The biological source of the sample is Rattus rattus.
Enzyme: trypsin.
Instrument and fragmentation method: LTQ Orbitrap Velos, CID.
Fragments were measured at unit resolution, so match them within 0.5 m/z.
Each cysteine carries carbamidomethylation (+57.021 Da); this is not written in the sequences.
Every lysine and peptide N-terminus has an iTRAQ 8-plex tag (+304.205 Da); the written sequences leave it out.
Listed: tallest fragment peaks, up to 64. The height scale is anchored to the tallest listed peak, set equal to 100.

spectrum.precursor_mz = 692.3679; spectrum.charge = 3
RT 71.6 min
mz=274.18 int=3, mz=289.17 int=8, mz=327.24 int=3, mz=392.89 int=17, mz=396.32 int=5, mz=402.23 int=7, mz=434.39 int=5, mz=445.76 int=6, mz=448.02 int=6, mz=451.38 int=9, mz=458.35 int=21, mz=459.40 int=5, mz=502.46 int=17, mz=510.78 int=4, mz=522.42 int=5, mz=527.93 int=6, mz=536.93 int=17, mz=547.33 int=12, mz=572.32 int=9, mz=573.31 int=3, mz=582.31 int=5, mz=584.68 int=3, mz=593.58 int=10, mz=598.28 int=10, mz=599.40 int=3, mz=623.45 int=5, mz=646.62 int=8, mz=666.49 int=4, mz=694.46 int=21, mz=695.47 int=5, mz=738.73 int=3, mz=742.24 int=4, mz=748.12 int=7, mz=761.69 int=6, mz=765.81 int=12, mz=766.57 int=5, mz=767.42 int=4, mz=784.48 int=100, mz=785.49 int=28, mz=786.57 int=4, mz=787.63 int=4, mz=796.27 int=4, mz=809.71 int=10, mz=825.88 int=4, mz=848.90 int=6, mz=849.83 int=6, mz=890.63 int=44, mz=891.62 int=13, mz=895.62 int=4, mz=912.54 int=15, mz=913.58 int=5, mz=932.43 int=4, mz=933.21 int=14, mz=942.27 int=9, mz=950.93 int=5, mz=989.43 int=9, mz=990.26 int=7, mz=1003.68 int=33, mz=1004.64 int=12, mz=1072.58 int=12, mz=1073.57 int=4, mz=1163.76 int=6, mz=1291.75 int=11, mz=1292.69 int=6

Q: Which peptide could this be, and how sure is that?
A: ELFPVLCQPDNPSVR
P(correct): 0.99

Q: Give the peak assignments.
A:
  274.18 y2
  392.89 y7 2+
  434.39 b1
  458.35 y4
  459.40 y4 13C
  502.46 b6 2+
  536.93 y9 2+
  547.33 b2
  572.32 y5
  573.31 y5 13C
  582.31 b7 2+
  593.58 y10 2+
  646.62 b8 2+
  666.49 a3
  694.46 b3
  695.47 b3 13C
  784.48 y7
  785.49 y7 13C
  809.71 b11 2+
  890.63 b5
  891.62 b5 13C
  912.54 y8
  913.58 y8 13C
  942.27 b14-H2O 2+
  1003.68 b6
  1004.64 b6 13C
  1072.58 y9
  1073.57 y9 13C
  1163.76 b7
  1291.75 b8
  1292.69 b8 13C